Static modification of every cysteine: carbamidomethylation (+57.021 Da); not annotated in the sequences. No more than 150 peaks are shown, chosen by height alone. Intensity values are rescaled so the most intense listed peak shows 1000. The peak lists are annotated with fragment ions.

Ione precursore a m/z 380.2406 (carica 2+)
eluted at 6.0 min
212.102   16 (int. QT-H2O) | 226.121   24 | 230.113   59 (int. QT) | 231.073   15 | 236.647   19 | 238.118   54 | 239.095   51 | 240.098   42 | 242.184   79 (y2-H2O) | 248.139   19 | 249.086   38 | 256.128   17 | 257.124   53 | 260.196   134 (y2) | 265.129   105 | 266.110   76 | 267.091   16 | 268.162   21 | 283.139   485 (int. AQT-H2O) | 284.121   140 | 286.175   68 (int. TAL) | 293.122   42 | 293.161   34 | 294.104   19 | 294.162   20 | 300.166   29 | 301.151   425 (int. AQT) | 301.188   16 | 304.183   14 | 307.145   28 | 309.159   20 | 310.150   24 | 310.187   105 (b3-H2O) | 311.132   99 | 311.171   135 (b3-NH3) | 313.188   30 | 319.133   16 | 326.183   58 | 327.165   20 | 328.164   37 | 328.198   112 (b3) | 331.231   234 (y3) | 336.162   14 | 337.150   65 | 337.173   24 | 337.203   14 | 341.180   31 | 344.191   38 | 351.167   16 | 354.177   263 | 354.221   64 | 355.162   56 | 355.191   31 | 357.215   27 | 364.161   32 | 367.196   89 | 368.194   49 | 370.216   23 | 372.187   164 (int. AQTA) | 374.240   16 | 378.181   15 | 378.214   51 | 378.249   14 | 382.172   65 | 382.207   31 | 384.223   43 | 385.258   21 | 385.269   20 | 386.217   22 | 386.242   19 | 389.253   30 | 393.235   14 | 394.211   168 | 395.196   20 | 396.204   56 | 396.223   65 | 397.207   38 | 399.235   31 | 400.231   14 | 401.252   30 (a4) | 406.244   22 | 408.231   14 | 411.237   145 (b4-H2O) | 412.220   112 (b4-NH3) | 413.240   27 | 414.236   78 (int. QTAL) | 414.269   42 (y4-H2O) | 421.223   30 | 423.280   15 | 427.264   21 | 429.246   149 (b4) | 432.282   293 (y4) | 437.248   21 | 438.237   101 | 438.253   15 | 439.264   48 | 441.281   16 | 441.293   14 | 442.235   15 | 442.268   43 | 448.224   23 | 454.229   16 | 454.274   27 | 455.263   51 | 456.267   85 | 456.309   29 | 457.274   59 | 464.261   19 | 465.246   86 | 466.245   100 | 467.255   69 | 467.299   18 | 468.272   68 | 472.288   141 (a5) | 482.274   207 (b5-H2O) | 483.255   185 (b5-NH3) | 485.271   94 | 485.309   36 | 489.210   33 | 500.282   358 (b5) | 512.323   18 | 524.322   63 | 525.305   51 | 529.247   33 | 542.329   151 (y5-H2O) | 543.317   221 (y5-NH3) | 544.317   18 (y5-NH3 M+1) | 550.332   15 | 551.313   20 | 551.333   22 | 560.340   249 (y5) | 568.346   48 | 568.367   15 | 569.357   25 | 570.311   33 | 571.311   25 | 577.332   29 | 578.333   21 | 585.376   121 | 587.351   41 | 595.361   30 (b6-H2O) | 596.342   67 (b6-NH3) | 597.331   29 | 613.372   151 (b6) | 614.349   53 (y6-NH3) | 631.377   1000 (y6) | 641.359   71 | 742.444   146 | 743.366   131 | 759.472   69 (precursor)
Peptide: KAQTALK (99%)
Formula: C33H62N10O10
Calculated monoisotopic mass: 758.4650 Da
Precursor error: +2.1 ppm
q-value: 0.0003
Taxon: Caulobacter vibrioides
Order taken from the database: none

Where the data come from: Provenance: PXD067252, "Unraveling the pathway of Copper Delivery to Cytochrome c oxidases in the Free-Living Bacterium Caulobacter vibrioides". The origin of the sample is Caulobacter vibrioides NA1000. Sample conditions: strain: NA1000; material: whole cells. The protein sample was treated with trypsin for digestion. Mass spectrometer used: timsTOF Pro.